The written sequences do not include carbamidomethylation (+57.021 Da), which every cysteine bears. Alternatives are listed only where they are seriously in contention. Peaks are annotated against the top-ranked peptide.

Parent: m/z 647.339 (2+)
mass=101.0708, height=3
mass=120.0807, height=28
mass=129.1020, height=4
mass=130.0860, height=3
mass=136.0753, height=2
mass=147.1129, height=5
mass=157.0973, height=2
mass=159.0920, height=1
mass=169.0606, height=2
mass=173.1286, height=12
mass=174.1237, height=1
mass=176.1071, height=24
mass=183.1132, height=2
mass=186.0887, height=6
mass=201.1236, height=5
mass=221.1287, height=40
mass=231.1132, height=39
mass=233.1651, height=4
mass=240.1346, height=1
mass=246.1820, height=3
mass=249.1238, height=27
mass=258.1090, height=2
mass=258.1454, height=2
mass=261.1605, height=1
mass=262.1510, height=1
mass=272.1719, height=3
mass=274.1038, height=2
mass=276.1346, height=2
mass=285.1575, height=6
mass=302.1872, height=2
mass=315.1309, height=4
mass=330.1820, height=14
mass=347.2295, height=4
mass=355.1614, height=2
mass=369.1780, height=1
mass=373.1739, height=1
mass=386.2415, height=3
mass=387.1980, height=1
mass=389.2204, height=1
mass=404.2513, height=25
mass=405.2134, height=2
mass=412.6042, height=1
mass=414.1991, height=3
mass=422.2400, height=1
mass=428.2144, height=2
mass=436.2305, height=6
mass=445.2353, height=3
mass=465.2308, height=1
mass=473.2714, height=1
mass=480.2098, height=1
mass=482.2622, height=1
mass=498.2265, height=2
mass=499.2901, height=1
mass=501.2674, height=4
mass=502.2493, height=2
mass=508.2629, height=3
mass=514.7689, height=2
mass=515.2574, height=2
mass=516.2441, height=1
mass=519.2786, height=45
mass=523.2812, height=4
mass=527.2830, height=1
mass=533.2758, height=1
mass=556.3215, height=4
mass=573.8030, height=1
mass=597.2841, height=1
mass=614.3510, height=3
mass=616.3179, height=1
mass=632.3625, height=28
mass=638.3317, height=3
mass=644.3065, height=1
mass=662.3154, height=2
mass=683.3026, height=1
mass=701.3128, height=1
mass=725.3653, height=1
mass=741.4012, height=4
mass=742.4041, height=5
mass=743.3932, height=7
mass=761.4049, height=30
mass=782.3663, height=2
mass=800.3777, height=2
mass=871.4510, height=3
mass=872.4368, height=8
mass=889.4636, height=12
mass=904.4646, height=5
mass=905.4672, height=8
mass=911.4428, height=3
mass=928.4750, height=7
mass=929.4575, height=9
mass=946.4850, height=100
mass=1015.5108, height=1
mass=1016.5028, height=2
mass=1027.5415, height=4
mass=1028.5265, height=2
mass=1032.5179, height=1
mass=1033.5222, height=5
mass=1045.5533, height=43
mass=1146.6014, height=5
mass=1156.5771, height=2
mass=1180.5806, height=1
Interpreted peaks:
m/z 101.0708: Q immonium
m/z 120.0807: F immonium
m/z 129.1020: y1-H2O
m/z 130.0860: y1-NH3
m/z 147.1129: y1
m/z 157.0973: int. VG
m/z 173.1286: int. TV-CO
m/z 183.1132: int. TV-H2O
m/z 186.0887: int. GQ
m/z 201.1236: int. TV
m/z 221.1287: a2
m/z 231.1132: b2-H2O
m/z 240.1346: int. TVG-H2O
m/z 246.1820: y2
m/z 249.1238: b2
m/z 258.1090: int. QE
m/z 258.1454: int. TVG
m/z 274.1038: int. N[Deamidated]GT
m/z 285.1575: int. VGQ
m/z 315.1309: int. GQE
m/z 330.1820: b3-H2O
m/z 347.2295: y3
m/z 373.1739: int. N[Deamidated]GTV
m/z 386.2415: y4-H2O
m/z 404.2513: y4
m/z 405.2134: b4
m/z 414.1991: int. VGQE
m/z 428.2144: int. GQEL
m/z 436.2305: y8-H2O++
m/z 445.2353: y8++
m/z 465.2308: y9-NH3++
m/z 501.2674: y5-H2O
m/z 502.2493: y5-NH3
m/z 514.7689: y10-NH3++
m/z 515.2574: b5-H2O
m/z 516.2441: b5-NH3
m/z 519.2786: y5
m/z 523.2812: y10++
m/z 533.2758: b5
m/z 573.8030: y11++
m/z 614.3510: y6-H2O
m/z 632.3625: y6
m/z 638.3317: precursor-H2O++
m/z 644.3065: b6-H2O
m/z 662.3154: b6
m/z 743.3932: y7-H2O
m/z 761.4049: y7
m/z 871.4510: y8-H2O
m/z 872.4368: y8-NH3
m/z 889.4636: y8
m/z 928.4750: y9-H2O
m/z 929.4575: y9-NH3
m/z 946.4850: y9
m/z 1027.5415: y10-H2O
m/z 1028.5265: y10-NH3
m/z 1045.5533: y10
m/z 1146.6014: y11
Call: FTVGQELN[Deamidated]GTVK
Probability correct: 99%
Mods: deamidation on N8; Elemental formula: C57H92N14O20; Monoisotopic mass: 1292.6612 Da; Matched intensity: 84%; Cleavages seen: 11 of 11; Protein match: Elongation factor Ts, mitochondrial (EFTS, A0A9D4YQ80); Protein positions: 250-261; Protein's organism: Pisum sativum; Order not shown by the fragments: none

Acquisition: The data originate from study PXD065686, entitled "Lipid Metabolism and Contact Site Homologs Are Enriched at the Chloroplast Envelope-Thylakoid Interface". The sample was obtained from Lathyrus oleraceus. Proteins were digested with trypsin. MS/MS acquired on Orbitrap Eclipse.